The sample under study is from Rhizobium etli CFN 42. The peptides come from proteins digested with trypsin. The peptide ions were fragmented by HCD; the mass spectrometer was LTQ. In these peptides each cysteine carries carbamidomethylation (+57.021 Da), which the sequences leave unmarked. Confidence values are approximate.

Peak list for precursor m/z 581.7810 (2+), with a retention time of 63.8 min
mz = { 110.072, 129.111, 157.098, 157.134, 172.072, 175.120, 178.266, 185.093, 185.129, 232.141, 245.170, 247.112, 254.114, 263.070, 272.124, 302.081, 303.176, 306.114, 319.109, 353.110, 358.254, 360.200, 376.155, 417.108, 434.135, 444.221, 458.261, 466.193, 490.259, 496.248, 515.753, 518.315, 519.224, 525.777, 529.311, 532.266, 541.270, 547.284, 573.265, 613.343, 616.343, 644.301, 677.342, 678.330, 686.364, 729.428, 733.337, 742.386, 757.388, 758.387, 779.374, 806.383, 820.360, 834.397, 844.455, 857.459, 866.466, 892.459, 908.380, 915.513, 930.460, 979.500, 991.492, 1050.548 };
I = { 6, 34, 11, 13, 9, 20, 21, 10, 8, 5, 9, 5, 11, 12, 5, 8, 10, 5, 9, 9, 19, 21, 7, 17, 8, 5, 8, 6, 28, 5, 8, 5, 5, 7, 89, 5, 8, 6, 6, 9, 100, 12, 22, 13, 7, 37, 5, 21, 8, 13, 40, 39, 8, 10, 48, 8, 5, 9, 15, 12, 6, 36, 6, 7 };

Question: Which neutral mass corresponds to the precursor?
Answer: 1161.547 Da, calculated as (m/z − 1.00728) × 2.

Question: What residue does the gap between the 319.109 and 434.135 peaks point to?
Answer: A difference of 115.026 is observed; it matches aspartate (D), residue mass 115.027.

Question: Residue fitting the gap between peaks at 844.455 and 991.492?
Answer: It works out to 147.037, which fits methionine (M) with oxidation (residue mass 147.035).

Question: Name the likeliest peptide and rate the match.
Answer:
- GNM[Oxidation]DLSPSGIR (0.99)

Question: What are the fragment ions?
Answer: {"y1": 175.120, "y5": 529.311, "y6": 616.343, "y7": 729.428, "y8": 844.455, "y9": 991.492, "y9++": 496.248, "b2": 172.072, "b3": 319.109, "b4": 434.135, "b3-NH3": 302.081, "b4-NH3": 417.108, "precursor-NH3++": 573.265, "internal-M[Oxidation]DL": 376.155}
Probably mixed in: SPSITMTEAAR (2+, m/z 582.29): b2 185.093, b3 272.124, y5 547.284, y6 678.330, y7 779.374, y8 892.459